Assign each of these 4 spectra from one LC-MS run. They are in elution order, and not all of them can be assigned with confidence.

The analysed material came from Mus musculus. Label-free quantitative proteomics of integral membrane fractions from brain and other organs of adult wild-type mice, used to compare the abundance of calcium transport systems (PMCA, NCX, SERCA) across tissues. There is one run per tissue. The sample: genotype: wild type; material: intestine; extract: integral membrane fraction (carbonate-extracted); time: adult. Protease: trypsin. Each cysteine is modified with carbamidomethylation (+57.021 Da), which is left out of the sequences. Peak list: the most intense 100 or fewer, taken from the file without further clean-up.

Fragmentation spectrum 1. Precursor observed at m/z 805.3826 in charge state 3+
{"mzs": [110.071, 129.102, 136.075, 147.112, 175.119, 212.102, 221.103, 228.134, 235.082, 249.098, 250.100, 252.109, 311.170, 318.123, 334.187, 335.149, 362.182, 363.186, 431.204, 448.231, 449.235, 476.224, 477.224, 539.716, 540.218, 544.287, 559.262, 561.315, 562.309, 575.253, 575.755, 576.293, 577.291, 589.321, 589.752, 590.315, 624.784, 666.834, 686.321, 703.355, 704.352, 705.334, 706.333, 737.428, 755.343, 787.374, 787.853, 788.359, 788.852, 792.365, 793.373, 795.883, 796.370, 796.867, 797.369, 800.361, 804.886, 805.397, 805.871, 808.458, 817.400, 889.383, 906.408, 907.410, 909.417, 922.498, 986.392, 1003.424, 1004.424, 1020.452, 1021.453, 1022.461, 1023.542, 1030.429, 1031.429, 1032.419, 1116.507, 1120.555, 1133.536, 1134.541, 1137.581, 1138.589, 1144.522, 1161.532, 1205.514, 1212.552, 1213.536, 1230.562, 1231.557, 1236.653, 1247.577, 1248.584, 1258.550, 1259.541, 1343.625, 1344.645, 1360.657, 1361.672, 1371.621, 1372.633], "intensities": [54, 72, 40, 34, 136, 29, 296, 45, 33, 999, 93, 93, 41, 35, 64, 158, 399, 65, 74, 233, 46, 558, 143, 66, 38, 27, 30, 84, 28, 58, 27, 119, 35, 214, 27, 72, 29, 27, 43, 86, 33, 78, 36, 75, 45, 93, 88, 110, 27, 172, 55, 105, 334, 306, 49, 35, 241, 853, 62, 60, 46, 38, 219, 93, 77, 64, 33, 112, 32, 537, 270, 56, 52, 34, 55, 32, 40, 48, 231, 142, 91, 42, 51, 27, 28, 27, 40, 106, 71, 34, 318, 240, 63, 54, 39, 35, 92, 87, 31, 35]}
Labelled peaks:
- immonium H, 110.071
- y1-H2O, 129.102
- immonium Y, 136.075
- y1, 147.112
- b2-NH3, 235.082
- b2, 252.109
- b9^2+, 539.716
- b9^2+ isotope, 540.218
- y7, 737.428
- y8, 808.458
- y9, 922.498
- y10, 1023.542
- y11-NH3, 1120.555
- y11, 1137.581
- y11 isotope, 1138.589
- y12, 1236.653
- b11-H2O, 1258.550
Best candidate: NHGYKM(ox)ESDVVNTNAGFTATLK at M+1
Assignment confidence: 80%
Not ruled out: NHGYKM(ox)ESDVVN(deam)TNAGFTATLK (5%)
The extra dalton could be deamidation or an isotope peak.

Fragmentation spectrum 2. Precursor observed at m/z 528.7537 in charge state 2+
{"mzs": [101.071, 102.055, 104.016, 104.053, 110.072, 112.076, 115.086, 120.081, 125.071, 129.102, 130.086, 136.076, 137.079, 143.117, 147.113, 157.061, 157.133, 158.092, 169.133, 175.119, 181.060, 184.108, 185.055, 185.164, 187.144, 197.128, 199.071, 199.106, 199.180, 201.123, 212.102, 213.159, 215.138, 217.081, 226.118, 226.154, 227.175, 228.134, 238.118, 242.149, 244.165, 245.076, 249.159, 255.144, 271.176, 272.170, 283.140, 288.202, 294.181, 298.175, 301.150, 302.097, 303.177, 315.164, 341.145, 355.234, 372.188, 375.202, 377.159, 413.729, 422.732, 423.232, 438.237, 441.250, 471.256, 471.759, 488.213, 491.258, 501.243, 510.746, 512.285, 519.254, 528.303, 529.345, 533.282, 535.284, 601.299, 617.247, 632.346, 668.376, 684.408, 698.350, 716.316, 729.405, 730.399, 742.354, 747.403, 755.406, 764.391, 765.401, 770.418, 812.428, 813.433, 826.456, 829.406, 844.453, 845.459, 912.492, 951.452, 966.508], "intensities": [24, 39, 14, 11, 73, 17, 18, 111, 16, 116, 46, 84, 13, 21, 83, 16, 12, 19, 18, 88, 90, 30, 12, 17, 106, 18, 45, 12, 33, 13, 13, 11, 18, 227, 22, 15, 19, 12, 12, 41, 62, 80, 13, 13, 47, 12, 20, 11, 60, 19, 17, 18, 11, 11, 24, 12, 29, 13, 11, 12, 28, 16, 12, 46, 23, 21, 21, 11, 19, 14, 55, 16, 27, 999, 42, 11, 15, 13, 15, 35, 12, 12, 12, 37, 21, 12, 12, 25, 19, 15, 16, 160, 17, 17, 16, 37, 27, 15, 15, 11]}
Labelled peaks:
- immonium E, 102.055
- immonium F, 120.081
- y1-H2O, 129.102
- y1-NH3, 130.086
- y1, 147.113
- a2, 217.081
- b2, 245.076
- internal GSK(fo)-H2O, 283.140
- y2, 294.181
- internal GSK(fo), 301.150
- b3, 302.097
- internal SK(fo)A, 315.164
- internal GSK(fo)A, 372.188
- internal K(fo)AF, 375.202
- y3, 441.250
- y4, 512.285
- y5, 668.376
- y6, 755.406
- y7, 812.428
- y7 isotope, 813.433
Best candidate: DEGSK(fo)AFFK
Assignment confidence: 90%

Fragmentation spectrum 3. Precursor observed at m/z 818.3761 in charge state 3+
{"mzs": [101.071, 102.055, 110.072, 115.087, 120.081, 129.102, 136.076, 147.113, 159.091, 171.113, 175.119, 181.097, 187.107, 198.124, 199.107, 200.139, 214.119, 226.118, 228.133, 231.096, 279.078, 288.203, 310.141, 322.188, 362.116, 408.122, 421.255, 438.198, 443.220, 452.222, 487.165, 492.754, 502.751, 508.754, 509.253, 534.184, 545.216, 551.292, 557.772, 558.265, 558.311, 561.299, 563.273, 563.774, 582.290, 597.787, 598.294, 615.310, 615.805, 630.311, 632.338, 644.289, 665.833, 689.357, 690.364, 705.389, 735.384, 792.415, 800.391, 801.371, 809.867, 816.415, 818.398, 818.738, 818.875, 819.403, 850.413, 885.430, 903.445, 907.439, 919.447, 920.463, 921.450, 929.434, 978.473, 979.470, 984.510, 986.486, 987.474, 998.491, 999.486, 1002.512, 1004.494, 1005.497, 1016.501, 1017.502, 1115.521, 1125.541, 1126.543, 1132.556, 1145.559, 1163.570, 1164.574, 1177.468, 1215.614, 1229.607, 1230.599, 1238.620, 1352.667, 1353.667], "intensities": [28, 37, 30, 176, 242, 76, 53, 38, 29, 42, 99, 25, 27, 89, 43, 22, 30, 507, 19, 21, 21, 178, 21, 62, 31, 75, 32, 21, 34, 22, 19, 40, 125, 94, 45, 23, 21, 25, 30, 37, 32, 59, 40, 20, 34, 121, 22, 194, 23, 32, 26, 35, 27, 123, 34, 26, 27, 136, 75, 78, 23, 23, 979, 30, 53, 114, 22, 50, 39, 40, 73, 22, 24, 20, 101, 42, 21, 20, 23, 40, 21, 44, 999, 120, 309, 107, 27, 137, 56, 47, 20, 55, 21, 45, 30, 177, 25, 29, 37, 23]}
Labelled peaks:
- immonium E, 102.055
- immonium F, 120.081
- y1, 175.119
- a2, 187.107
- y2, 288.203
- y10^2+, 508.754
- y10^2+ isotope, 509.253
- internal CTE(me)E, 534.184
- y5, 561.299
- y11^2+, 582.290
- y6-NH3, 615.310
- y12-NH3^2+, 630.311
- y6, 632.338
- b6, 644.289
- y7, 689.357
- y7 isotope, 690.364
- y8-H2O, 800.391
- y8-NH3, 801.371
- y9, 919.447
- y10-H2O, 998.491
- y10-H2O isotope, 999.486
- y10, 1016.501
- y10 isotope, 1017.502
- y11-H2O, 1145.559
- y11, 1163.570
- y11 isotope, 1164.574
- b10, 1177.468
Best candidate: VDSDNLCTE(me)EIFPTEGAGTDLR
Assignment confidence: 55%
Not ruled out: VDSDNLCTEE(me)IFPTEGAGTDLR (20%); VD(me)SDNLCTEEIFPTEGAGTDLR (5%); VDSD(me)NLCTEEIFPTEGAGTDLR (5%)
The peaks do not settle the modification site.

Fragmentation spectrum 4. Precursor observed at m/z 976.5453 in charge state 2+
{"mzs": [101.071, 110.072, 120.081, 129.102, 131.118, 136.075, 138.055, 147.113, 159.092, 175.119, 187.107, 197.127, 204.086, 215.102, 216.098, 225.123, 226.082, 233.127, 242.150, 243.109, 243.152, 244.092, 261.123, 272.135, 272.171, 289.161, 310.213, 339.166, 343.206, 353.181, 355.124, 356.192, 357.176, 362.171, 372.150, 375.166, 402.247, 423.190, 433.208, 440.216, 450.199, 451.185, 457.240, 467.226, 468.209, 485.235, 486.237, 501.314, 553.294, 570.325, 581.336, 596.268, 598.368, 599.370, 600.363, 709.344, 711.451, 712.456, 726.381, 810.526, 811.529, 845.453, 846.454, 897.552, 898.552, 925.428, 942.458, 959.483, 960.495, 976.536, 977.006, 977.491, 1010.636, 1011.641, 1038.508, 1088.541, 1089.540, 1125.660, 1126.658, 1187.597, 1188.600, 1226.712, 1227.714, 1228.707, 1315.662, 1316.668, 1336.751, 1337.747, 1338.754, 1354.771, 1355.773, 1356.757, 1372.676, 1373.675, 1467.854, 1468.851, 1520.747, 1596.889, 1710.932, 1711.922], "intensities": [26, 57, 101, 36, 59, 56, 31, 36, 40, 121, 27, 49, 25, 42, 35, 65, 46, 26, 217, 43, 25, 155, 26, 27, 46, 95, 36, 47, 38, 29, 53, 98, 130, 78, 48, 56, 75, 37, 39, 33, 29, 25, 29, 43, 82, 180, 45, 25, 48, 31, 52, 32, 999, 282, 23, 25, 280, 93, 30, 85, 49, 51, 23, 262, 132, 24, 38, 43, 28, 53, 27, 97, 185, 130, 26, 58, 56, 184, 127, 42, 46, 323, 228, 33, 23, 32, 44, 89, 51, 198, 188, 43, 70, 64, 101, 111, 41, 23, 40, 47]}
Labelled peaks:
- immonium Q, 101.071
- y1, 175.119
- internal SV, 187.107
- internal PV, 197.127
- internal NQ(deam)-CO, 216.098
- b2-NH3, 225.123
- b2, 242.150
- internal QN, 243.109
- b2 isotope, 243.152
- internal NQ(deam), 244.092
- y2-NH3, 272.135
- y2, 289.161
- internal VIP, 310.213
- b3-NH3, 339.166
- b3, 356.192
- internal NQ(deam)L, 357.176
- internal QNQ(deam), 372.150
- y3, 402.247
- a4, 457.240
- b4-H2O, 467.226
- b4-NH3, 468.209
- b4, 485.235
- b4 isotope, 486.237
- y4, 501.314
- y5-NH3, 581.336
- y5, 598.368
- y5 isotope, 599.370
- b6-NH3, 709.344
- y6, 711.451
- y6 isotope, 712.456
- b6, 726.381
- y7, 810.526
- y7 isotope, 811.529
- y8, 897.552
- y8 isotope, 898.552
- b8-NH3, 925.428
- b8, 942.458
- y9, 1010.636
- y9 isotope, 1011.641
- b9-NH3, 1038.508
- y10, 1125.660
- y10 isotope, 1126.658
- y11, 1226.712
- y11 isotope, 1227.714
- y11 2nd isotope, 1228.707
- y12-H2O, 1336.751
- y12-NH3, 1337.747
- y12-NH3 isotope, 1338.754
- y12, 1354.771
- y12 isotope, 1355.773
- y13, 1467.854
- y13 isotope, 1468.851
- y14, 1596.889
- y15, 1710.932
- y15 isotope, 1711.922
Best candidate: LQNQ(deam)LQTDLSVIPVINR
Assignment confidence: 75%
Not ruled out: LQN(deam)QLQTDLSVIPVINR (25%)
The peaks do not settle the modification site.